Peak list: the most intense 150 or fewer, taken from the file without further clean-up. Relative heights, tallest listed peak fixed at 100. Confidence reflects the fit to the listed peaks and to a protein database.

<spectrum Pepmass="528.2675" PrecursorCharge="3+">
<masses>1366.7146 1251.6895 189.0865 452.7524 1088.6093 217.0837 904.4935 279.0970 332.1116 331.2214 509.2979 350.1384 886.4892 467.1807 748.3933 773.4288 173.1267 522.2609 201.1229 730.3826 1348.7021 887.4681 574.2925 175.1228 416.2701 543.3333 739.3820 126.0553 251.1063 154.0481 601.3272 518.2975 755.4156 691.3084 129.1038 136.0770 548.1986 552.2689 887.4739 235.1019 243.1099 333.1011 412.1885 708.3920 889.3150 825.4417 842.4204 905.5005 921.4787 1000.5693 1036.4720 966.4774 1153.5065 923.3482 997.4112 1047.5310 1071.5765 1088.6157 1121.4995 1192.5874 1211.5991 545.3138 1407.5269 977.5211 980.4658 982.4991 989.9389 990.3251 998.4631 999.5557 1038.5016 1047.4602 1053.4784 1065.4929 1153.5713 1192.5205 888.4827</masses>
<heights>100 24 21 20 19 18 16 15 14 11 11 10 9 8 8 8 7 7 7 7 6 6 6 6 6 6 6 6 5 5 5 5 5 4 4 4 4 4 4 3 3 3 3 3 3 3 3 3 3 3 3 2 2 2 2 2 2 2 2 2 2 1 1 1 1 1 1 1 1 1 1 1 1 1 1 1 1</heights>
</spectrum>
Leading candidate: SEDYALPVYVDRR, probability 99%
Modifications: none; Formula: C70H107N19O23; Theoretical neutral mass: 1581.7787 Da; Precursor error: +1.2 ppm; Matched intensity: 67%; Bonds covered: 10 of 12; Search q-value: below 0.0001
Annotated peaks:
| m/z | ion |
|---|---|
| 136.0770 | immonium Y |
| 175.1228 | y1 |
| 189.0865 | a2 |
| 217.0837 | b2 |
| 279.0970 | int(DY) |
| 331.2214 | y2 |
| 332.1116 | b3 |
| 350.1384 | int(DYA) |
| 452.7524 | y7²⁺ |
| 509.2979 | y8²⁺ |
| 522.2609 | precursor-H2O³⁺ |
| 545.3138 | y4 |
| 548.1986 | b5-H2O |
| 574.2925 | int(PVYVD) |
| 708.3920 | y5 |
| 739.3820 | y12-H2O²⁺ |
| 748.3933 | y12²⁺ |
| 886.4892 | y7-H2O |
| 887.4739 | y7-NH3 |
| 888.4827 | y7-NH3 M+1 |
| 904.4935 | y7 |
| 905.5005 | y7 M+1 |
| 1000.5693 | y8-NH3 |
| 1038.5016 | b9 |
| 1071.5765 | y9-NH3 |
| 1088.6157 | y9 |
| 1251.6895 | y10 |
| 1348.7021 | y11-H2O |
| 1366.7146 | y11 |

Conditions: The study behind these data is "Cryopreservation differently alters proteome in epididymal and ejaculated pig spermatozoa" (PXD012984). This sample is of Sus scrofa domesticus origin. Recorded for this sample: material: spermatozoa. Proteins were cut into peptides with trypsin. Measured on TripleTOF 5600.